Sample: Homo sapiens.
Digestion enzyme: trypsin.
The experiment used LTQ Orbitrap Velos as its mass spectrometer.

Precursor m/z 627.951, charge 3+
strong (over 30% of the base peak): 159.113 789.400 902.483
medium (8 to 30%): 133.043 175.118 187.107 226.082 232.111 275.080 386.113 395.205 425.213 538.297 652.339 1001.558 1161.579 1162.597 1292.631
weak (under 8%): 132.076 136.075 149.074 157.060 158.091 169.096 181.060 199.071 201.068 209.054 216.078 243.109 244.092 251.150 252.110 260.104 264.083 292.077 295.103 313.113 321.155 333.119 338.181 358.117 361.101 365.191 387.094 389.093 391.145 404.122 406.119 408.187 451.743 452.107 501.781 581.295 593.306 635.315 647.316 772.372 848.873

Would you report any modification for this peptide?
Yes, namely carbamidomethylation on C5 and carbamidomethylation on C7.

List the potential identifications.
SVENC[Carbamidomethyl]MC[Carbamidomethyl]VLHNLSYR, probability 99%

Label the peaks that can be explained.
ion	m/z
y1	175.118
y2	338.181
y3	425.213
y4	538.297
y5	652.339
y6	789.400
y6++	395.205
y7	902.483
y7++	451.743
y8	1001.558
y9	1161.579
y9++	581.295
y10	1292.631
b2	187.107
y1-NH3	158.091
y2-NH3	321.155
y3-NH3	408.187
y5-NH3	635.315
y6-NH3	772.372
b2-H2O	169.096
a2	159.113
int EN-H2O	226.082
int C[Carbamidomethyl]V-CO	232.111
int EN	244.092
int LH	251.150
int HN	252.110
int C[Carbamidomethyl]V	260.104
int C[Carbamidomethyl]M-CO	264.083
int NC[Carbamidomethyl]	275.080
int C[Carbamidomethyl]M	292.077
int LHN	365.191
int ENC[Carbamidomethyl]-H2O	386.113
int MC[Carbamidomethyl]V	391.145
int ENC[Carbamidomethyl]	404.122
int NC[Carbamidomethyl]M	406.119
int C[Carbamidomethyl]MC[Carbamidomethyl]	452.107
immonium C(cam)	133.043
immonium Y	136.075